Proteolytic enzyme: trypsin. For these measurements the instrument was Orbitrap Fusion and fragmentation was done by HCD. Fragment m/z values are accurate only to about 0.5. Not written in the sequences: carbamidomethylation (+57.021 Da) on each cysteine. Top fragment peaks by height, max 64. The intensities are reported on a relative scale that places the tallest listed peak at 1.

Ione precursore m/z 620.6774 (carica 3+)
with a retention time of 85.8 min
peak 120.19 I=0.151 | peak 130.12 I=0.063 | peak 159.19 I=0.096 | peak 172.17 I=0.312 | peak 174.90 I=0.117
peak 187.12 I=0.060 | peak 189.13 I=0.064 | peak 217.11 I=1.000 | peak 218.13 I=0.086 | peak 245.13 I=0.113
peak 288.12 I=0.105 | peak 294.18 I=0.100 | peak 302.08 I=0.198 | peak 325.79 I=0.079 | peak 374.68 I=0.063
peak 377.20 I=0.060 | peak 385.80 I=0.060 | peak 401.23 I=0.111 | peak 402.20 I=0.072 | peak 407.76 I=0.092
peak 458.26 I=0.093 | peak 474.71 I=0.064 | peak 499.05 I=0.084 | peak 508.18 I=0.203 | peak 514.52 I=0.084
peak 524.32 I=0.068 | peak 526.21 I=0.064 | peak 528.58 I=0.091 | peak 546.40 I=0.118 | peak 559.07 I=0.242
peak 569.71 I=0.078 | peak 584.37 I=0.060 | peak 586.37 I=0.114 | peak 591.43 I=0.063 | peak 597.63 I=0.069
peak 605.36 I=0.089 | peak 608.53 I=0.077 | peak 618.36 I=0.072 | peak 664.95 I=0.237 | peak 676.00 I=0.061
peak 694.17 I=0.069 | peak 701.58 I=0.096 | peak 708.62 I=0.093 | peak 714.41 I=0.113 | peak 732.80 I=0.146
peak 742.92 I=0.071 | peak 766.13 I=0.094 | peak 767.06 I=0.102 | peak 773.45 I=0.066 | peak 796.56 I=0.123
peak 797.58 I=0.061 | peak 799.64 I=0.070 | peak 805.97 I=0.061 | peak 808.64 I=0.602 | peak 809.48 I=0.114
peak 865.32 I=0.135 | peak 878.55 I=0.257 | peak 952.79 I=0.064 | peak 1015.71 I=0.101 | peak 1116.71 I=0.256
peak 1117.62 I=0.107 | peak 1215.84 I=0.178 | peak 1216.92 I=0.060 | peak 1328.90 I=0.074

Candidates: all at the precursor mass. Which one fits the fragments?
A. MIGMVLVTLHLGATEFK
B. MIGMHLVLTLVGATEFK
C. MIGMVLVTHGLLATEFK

MIGMVLVTHGLLATEFK (C).

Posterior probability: 0.99
Peak labels: 120.19 -> imm F; 130.12 -> y1-17; 217.11 -> a2; 245.13 -> b2; 294.18 -> y2; 302.08 -> b3; 508.18 -> y9^2+; 524.32 -> y4; 559.07 -> y10^2+; 608.53 -> y11^2+; 664.95 -> y12^2+; 708.62 -> y6; 714.41 -> y13^2+; 799.64 -> y15-18^2+; 808.64 -> y15^2+; 865.32 -> y16^2+; 878.55 -> y8; 1015.71 -> y9; 1116.71 -> y10; 1117.62 -> y10 M+1; 1215.84 -> y11; 1216.92 -> y11 M+1; 1328.90 -> y12